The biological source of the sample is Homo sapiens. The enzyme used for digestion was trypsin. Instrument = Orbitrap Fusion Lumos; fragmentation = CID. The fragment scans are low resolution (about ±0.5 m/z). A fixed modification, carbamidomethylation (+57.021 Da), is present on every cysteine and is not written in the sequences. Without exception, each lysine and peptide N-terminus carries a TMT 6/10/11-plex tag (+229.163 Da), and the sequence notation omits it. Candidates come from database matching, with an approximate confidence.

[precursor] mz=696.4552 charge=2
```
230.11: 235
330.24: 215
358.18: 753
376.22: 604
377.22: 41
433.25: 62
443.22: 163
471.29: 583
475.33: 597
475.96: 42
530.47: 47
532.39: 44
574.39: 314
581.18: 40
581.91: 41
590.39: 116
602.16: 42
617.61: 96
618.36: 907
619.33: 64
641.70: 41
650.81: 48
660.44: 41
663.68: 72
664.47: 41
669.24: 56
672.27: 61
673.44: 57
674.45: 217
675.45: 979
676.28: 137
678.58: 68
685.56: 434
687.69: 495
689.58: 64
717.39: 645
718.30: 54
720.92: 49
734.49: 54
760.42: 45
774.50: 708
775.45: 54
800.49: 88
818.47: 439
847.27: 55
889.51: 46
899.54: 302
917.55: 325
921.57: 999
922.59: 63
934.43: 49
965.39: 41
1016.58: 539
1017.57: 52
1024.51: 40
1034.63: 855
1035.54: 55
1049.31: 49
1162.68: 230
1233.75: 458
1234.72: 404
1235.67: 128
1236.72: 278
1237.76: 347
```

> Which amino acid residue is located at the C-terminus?
It is lysine (K).

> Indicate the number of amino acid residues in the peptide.
8 amino acid residues.

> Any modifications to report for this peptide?
No modification to report.

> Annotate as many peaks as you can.
y1 +K (376.22); y2 +V (475.33); y3 +V (574.39); y4 +T (675.45); y5 +V (774.50); y6 +F (921.57); y7 +L (1034.63); b1 +Q (358.18); b2 +L (471.29); b3 +F (618.36); b4 +V (717.39); b5 +T (818.47); b6 +V (917.55); b7 +V (1016.58); b5-H2O (800.49); b6-H2O (899.54); a1 (330.24); a2 (443.22); a3 (590.39); a6 (889.51); prec-H2O^2 (687.69); y1 iso1 (377.22); b3 iso1 (619.33); y4 iso1 (676.28); b4 iso1 (718.30); y5 iso1 (775.45); y6 iso1 (922.59); y7 iso1 (1035.54)

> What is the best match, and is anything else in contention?
QLFVTVVK (confidence 0.99)

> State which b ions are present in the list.
b1, b2, b3, b4, b5, b6 and b7.

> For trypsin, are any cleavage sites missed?
No, none.

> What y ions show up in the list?
y1, y2, y3, y4, y5, y6 and y7.